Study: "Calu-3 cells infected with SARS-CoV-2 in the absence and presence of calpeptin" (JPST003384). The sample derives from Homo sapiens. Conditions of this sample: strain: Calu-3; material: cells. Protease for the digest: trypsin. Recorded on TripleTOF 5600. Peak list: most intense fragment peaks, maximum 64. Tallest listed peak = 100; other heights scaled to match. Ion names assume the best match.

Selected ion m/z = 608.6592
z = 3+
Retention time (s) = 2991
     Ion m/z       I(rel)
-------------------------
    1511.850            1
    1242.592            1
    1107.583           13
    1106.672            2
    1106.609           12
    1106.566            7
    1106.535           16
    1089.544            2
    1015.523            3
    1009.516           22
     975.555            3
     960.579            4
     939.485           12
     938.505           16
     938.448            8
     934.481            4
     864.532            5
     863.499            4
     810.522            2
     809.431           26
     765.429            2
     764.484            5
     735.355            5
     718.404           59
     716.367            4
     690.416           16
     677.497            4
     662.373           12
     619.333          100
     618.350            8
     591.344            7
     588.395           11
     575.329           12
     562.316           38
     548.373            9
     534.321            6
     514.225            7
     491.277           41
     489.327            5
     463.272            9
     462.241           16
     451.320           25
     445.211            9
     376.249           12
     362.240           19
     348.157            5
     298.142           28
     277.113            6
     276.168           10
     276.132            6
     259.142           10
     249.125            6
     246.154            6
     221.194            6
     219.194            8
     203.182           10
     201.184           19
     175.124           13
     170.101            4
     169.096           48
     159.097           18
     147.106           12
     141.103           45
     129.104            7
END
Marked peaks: y2 at 276.168; y3 at 462.241; y4 at 575.329; y5 at 662.373; y6 at 809.431; y8 at 1009.516; y9 at 1106.566; b1 at 362.240; b2 at 491.277; b3 at 562.316; b4 at 619.333; b5 at 718.404; b8 at 1015.523; y2-NH3 at 259.142; y3-NH3 at 445.211; y9-NH3 at 1089.544; a3 at 534.321; a4 at 591.344; internal-PA-CO at 141.103; internal-PA at 169.096; internal-PAE at 298.142; internal-AEF at 348.157; internal-PA 13C at 170.101
Best match: [iTRAQ8plex]-GEAGVPAEFSIWTR
Probability correct: 99%
Modified residues: an iTRAQ 8-plex tag on the N-terminus
Elemental formula: C76[13C]7H126N21[15N]O24
Calculated monoisotopic mass: 1822.9521 Da
Backbone bonds with an ion: 11 of 13
Protein: Filamin-B (FLNB, O75369)
Location: 2206-2219
Observed mass: 1822.956 Da
Residues the ladder does not order: A7-E8, T13-R14